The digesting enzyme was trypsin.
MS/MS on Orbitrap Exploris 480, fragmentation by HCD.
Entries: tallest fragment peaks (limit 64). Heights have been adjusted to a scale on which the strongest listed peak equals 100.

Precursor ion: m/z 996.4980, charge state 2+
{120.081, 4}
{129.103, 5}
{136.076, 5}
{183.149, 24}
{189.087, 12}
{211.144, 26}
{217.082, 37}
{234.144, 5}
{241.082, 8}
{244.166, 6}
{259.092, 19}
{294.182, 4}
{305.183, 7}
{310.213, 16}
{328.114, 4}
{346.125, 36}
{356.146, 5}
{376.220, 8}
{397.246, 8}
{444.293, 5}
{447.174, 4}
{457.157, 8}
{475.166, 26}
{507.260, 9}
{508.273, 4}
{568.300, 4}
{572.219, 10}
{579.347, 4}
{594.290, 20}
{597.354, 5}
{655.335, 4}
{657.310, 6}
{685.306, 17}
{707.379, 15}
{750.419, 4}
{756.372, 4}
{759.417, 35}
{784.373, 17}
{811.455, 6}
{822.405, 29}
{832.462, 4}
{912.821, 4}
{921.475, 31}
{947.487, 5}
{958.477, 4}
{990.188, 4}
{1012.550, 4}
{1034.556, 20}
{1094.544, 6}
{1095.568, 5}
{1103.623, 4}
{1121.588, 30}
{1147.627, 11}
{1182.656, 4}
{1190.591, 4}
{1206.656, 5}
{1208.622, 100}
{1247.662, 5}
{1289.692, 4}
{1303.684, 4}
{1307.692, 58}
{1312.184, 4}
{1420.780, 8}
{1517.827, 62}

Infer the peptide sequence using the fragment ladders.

A neutral mass of 1990.981 Da follows from the precursor at m/z 996.4980 with charge 2+.

y ions: C-terminus first, starting mass water plus a proton (19.018):
y2 234.144: +215.126 = a gap consistent with K + S
y3 305.183: +71.039 = A
y4 376.220: +71.037 = A
y5 507.260: +131.040 = M
y6 594.290: +87.030 = S
y7 707.379: +113.089 = L/I
y8 822.405: +115.026 = D
y9 921.475: +99.070 = V
y10 1034.556: +113.081 = L/I
y11 1121.588: +87.032 = S
y12 1208.622: +87.034 = S
y13 1307.692: +99.070 = V
y14 1420.780: +113.088 = L/I
y15 1517.827: +97.047 = P
The gap from the last y ion to the whole peptide (MH+) is 474.16, which corresponds to a gap of unknown composition

b-ion ladder, read starting at the N-terminus, from a single proton (1.007):
b2 217.082: +216.075 = a gap consistent with C + L/I, or D + T, or E + S
b3 346.125: +129.043 = E
b4 475.166: +129.041 = E
b5 572.219: +97.053 = P
b6 685.306: +113.087 = L/I
b7 784.373: +99.067 = V

These singly charged ions give only part of the sequence: [216.075 Da]EEPLVSSLVDLSMAA[215.126 Da]. Each L may be isoleucine.

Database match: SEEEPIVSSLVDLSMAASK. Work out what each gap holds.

216.075 = SE (calculated 216.075)
215.126 = SK (calculated 215.127)
Peptide mass: 1990.977 Da (calculated).

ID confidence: 0.99
Interpreted peaks:
234.144 → y2+
305.183 → y3+
376.220 → y4+
507.260 → y5+
594.290 → y6+
707.379 → y7+
822.405 → y8+
921.475 → y9+
1034.556 → y10+
1121.588 → y11+
1208.622 → y12+
1307.692 → y13+
1420.780 → y14+
1517.827 → y15+
759.417 → y15++
217.082 → b2+
346.125 → b3+
475.166 → b4+
572.219 → b5+
685.306 → b6+
784.373 → b7+
129.103 → y1-H2O+
750.419 → y15-H2O++
328.114 → b3-H2O+
457.157 → b4-H2O+
189.087 → a2+
447.174 → a4+
657.310 → a6+
183.149 → PI-CO internal
211.144 → PI internal
241.082 → EE-H2O internal
259.092 → EE internal
310.213 → PIV internal
356.146 → EEP internal
397.246 → PIVS internal